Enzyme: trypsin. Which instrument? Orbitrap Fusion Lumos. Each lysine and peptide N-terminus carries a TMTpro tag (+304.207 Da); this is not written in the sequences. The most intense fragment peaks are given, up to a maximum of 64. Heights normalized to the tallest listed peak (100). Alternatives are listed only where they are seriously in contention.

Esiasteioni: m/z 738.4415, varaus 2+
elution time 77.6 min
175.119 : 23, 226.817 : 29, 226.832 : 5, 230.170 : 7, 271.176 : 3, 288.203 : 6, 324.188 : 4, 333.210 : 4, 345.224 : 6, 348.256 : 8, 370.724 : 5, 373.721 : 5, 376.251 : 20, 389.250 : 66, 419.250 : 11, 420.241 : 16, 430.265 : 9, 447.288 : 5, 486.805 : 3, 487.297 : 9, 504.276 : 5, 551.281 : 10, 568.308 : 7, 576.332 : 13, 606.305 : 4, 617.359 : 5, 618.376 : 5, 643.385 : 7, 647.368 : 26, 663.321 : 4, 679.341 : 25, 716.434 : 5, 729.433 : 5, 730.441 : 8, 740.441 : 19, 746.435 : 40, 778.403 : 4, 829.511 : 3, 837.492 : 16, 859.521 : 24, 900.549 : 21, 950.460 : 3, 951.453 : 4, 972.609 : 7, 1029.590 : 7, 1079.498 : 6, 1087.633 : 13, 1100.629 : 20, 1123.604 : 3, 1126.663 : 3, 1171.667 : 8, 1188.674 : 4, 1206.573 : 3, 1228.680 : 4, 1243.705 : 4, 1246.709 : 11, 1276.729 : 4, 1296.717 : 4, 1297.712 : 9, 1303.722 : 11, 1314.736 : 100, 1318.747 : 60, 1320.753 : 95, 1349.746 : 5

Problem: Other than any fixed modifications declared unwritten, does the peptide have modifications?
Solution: No, there is none to report.

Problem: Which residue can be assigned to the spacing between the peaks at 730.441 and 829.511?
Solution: With a residue mass of 99.068, valine (V) matches the gap of 99.070.

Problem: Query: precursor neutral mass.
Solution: Computed: 1474.868 Da. Method: (m/z − 1.00728) × 2.

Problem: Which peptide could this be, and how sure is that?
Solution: AAEAVIIDTIR
Certainty: 0.99
Other possibilities: none close

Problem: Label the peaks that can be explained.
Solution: 175.119 y1 +R, 288.203 y2 +I, 389.250 y3 +T, 504.276 y4 +D, 617.359 y5 +I, 730.441 y6 +I, 829.511 y7 +V, 900.549 y8 +A, 1029.590 y9 +E, 1100.629 y10 +A, 376.251 b1 +A, 447.288 b2 +A, 576.332 b3 +E, 647.368 b4 +A, 746.435 b5 +V, 859.521 b6 +I, 972.609 b7 +I, 1087.633 b8 +D, 1188.674 b9 +T, 271.176 y2-NH3, 348.256 a1, 729.433 parent-H2O 2+
Likely interfering peptide: DMQVGDEVLFYHSNATPPGVAGIAR, charge 4, m/z 737.88; its peaks: 487.297 y5, 551.281 b2, 643.385 y7, 679.341 b3, 740.441 y8, 778.403 b4, 837.492 y9, 950.460 b6, 1079.498 b7